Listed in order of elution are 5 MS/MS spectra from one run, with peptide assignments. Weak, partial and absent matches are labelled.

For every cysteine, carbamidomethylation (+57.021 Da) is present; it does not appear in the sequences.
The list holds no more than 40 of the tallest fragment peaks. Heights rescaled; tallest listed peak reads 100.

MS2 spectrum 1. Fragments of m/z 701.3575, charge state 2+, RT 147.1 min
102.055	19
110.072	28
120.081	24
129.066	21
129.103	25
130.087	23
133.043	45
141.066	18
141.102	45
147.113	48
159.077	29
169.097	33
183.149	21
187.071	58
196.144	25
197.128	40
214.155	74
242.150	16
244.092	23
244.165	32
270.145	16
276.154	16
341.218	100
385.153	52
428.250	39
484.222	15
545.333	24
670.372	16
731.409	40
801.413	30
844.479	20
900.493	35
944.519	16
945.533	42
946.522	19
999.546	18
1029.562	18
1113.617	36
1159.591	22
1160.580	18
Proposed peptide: Q(+0.98)ICVVMLESPPK
Est. probability: 0.70
Other candidates: QICVVMLESPPK via the M+1 peak, 0.30
Measured neutral mass: 1400.700 Da
Peaks accounted for, assuming the first:
102.055 a1
129.103 y1-H2O
130.087 y1-NH3
133.043 imm(C(cam))
147.113 y1
244.165 y2
341.218 y3
385.153 b3-H2O
428.250 y4
484.222 b4-H2O
670.372 y6
801.413 y7
900.493 y8
999.546 y9
1159.591 y10

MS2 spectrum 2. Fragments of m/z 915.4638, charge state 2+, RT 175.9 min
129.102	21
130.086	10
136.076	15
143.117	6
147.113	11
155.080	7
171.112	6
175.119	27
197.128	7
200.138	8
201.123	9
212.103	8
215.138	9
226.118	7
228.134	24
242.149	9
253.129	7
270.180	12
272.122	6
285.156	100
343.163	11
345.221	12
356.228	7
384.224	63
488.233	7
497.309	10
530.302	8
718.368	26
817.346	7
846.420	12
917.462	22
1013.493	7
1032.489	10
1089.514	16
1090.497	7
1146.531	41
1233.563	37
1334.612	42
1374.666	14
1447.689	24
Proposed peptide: (+42.01)-AIGVLTSGGDAQGMNAAVR
Est. probability: 0.99
Other candidates: none
Mods: acetylation on the N-terminus
Explained intensity: 43%
Bonds covered: 12 of 18
Measured neutral mass: 1828.913 Da
Peaks accounted for:
175.119 y1
242.149 AAV internal
270.180 IGV internal
345.221 y3
530.302 y5
718.368 y7
846.420 y8
917.462 y9
1032.489 y10
1089.514 y11
1146.531 y12
1233.563 y13
1334.612 y14
1447.689 y15

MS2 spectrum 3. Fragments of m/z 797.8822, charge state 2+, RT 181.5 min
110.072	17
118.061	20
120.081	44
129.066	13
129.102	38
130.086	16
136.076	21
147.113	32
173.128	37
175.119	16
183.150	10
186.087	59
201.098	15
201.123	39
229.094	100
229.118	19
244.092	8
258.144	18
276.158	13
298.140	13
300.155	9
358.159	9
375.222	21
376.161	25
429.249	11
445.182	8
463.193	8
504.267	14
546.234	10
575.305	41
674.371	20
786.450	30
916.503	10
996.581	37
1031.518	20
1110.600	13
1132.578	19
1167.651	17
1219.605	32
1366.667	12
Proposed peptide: (+43.01)-GQFSTDELVAEVEK
Est. probability: 0.99
Other candidates: none
Mods: carbamylation on the N-terminus
Explained intensity: 65%
Bonds covered: 11 of 13
Measured neutral mass: 1593.750 Da
Peaks accounted for:
120.081 imm(F)
129.102 y1-H2O
130.086 y1-NH3
147.113 y1
201.098 a2
201.123 EV-CO internal
229.094 b2
229.118 EV internal
258.144 y2-H2O
276.158 y2
300.155 VAE internal
358.159 DEL internal
375.222 y3
376.161 b3
445.182 b4-H2O
463.193 b4
504.267 y4
546.234 b5-H2O
575.305 y5
674.371 y6
916.503 y8
1031.518 y9
1132.578 y10
1219.605 y11
1366.667 y12

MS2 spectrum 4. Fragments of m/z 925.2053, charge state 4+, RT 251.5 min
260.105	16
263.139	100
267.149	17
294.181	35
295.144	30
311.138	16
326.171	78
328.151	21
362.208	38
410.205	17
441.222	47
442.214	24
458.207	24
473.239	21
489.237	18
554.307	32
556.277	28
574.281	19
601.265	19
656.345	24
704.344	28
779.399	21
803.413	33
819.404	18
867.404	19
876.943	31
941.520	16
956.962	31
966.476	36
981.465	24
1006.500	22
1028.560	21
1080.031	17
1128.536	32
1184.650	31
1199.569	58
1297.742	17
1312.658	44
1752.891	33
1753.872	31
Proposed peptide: YVVFFFYPLDFTFVCPTEIIAFSDRAEEFK
Est. probability: 0.99
Other candidates: none
Mods: only the fixed ones
Explained intensity: 73%
Bonds covered: 15 of 29
Measured neutral mass: 3696.792 Da
Peaks accounted for:
260.105 VC internal
263.139 b2
267.149 FF-CO internal
294.181 y2
295.144 FF internal
311.138 FY internal
326.171 PLD internal
328.151 PTE internal
362.208 b3
442.214 FFF internal
458.207 FFY internal
473.239 PLDF internal
489.237 YPLD internal
656.345 b5
779.399 y6
803.413 b6
819.404 y14-H2O++
876.943 y15++
956.962 y16++
966.476 b7
981.465 y8
1006.500 y17++
1080.031 y18++
1128.536 y9
1199.569 y10
1312.658 y11
1752.891 y15

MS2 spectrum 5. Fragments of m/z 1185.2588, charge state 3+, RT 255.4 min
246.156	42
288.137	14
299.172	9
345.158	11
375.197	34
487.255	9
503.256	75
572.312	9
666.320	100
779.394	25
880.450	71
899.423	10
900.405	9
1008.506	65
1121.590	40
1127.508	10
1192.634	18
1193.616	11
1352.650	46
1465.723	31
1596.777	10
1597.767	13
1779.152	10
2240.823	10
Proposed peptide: GMVWNTDLVETLELQNLMLCALQTIYGAEAR via the M+1 peak
Est. probability: 0.85
Other candidates: none
Mods: only the fixed ones
Explained intensity: 90%
Bonds covered: 13 of 30
Measured neutral mass: 3552.755 Da (M+1 peak)
Peaks accounted for:
246.156 y2
288.137 b3
345.158 LCA internal
375.197 y3
503.256 y5
666.320 y6
779.394 y7
880.450 y8
900.405 b8-NH3
1008.506 y9
1121.590 y10
1127.508 b10-H2O
1192.634 y11
1352.650 y12
1465.723 y13
1596.777 y14
1597.767 y14 M+1

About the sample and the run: Sample species: Homo sapiens. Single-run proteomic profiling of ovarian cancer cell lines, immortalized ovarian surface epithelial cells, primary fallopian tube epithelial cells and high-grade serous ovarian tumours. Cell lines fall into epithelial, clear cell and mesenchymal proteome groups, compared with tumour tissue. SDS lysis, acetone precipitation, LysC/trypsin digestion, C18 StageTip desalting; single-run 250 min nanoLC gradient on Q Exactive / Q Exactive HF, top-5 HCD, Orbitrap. For digestion, trypsin was used. The experiment used HCD for fragmentation.